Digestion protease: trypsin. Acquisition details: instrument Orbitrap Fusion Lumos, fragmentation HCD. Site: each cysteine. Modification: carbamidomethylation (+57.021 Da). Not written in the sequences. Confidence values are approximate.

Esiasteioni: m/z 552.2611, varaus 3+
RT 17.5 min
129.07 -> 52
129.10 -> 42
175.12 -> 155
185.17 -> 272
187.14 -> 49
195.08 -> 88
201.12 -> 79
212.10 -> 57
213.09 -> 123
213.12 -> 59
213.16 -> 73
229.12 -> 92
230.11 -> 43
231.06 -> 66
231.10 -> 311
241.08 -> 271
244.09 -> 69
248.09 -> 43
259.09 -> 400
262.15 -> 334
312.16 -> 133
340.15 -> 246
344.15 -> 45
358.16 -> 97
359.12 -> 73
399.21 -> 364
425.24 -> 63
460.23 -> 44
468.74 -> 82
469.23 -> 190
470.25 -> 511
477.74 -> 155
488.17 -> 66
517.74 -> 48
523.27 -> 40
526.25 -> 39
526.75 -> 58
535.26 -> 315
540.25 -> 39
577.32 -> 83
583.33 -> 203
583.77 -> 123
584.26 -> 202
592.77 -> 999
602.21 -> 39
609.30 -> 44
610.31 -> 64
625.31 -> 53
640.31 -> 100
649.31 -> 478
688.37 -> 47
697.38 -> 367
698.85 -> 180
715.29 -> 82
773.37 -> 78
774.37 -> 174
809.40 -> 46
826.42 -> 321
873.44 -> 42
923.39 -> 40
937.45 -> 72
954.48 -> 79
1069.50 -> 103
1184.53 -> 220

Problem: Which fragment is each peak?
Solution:
592.77	y10²⁺
470.25	y4
649.31	y11²⁺
259.09	b2
697.38	y6
399.21	y3
262.15	y2
826.42	y7
535.26	y9²⁺
231.10	a2
185.17	internal VI-CO
241.08	b2-H2O
340.15	b3-H2O
1184.53	y10
583.33	y5
584.26	y10-NH3²⁺
469.23	y8-NH3²⁺
698.85	y12²⁺
175.12	y1
477.74	y8²⁺
583.77	y10-H2O²⁺
1069.50	y9
640.31	y11-H2O²⁺
358.16	b3
229.12	internal EV
468.74	y8-H2O²⁺
954.48	y8
201.12	internal EV-CO
359.12	internal DDQ
213.16	internal VI
937.45	y8-NH3
244.09	internal DQ
488.17	internal DDQE
231.06	internal DD
526.75	y9-NH3²⁺
809.40	y7-NH3
344.15	internal IDD
526.25	y9-H2O²⁺

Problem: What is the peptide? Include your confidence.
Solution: {"EEVIDDQENLAHSR": 0.99}

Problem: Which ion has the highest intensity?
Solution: What appears at m/z 592.77 is y10²⁺, namely the last 10 residues (DDQENLAHSR), charge 2+.